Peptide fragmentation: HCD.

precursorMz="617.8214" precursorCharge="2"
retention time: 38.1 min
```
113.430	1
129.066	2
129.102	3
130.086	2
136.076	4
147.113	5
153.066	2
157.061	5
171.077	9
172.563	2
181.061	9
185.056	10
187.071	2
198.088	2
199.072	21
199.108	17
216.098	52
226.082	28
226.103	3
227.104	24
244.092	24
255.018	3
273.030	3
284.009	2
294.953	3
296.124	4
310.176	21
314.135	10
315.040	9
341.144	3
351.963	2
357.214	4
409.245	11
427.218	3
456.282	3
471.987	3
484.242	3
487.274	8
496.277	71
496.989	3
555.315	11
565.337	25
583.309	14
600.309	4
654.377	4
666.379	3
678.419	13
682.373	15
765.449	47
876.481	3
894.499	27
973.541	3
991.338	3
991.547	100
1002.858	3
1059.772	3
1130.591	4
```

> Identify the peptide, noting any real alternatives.
- NEPESLGVVYK 0.99

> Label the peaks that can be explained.
y1 at 147.113, y2 at 310.176, y3 at 409.245, y5 at 565.337, y6 at 678.419, y7 at 765.449, y8 at 894.499, y9 at 991.547, y9^2 at 496.277, b2 at 244.092, b3 at 341.144, y1-18 at 129.102, y1-17 at 130.086, y8-18 at 876.481, y9-18 at 973.541, y9-18^2 at 487.274, b2-18 at 226.082, a2 at 216.098, internal-EP-28 at 199.108, internal-EP at 227.104, internal-PES-18 at 296.124, internal-PES at 314.135, internal-SLGV at 357.214, internal-PESL at 427.218, internal-PESLG at 484.242, internal-PESLGV at 583.309, imm(Y) at 136.076